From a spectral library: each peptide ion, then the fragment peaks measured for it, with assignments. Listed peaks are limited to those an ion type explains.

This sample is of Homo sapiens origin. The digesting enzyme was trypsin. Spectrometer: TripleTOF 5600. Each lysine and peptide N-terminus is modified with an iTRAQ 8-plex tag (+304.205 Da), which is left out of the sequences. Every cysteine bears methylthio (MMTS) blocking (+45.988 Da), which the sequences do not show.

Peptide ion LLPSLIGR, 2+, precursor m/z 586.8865
1. Peak: 112.089 / 21 immonium R-NH3
2. Peak: 158.094 / 34 y1-NH3
3. Peak: 175.121 / 77 y1
4. Peak: 232.139 / 32 y2
5. Peak: 298.177 / 72 LPS internal
6. Peak: 305.212 / 65 whole tag
7. Peak: 328.203 / 24 y3-NH3
8. Peak: 345.226 / 18 y3
9. Peak: 390.301 / 39 a1
10. Peak: 411.261 / 36 LPSL internal
11. Peak: 418.298 / 296 b1
12. Peak: 458.315 / 17 y4
13. Peak: 503.383 / 28 a2
14. Peak: 531.379 / 126 b2
15. Peak: 545.342 / 28 y5
16. Peak: 625.374 / 31 y6-NH3
17. Peak: 642.396 / 250 y6
18. Peak: 715.472 / 23 b4
19. Peak: 755.472 / 173 y7
20. Peak: 828.537 / 30 b5
21. Peak: 1172.763 / 999 p
Probability correct: 99%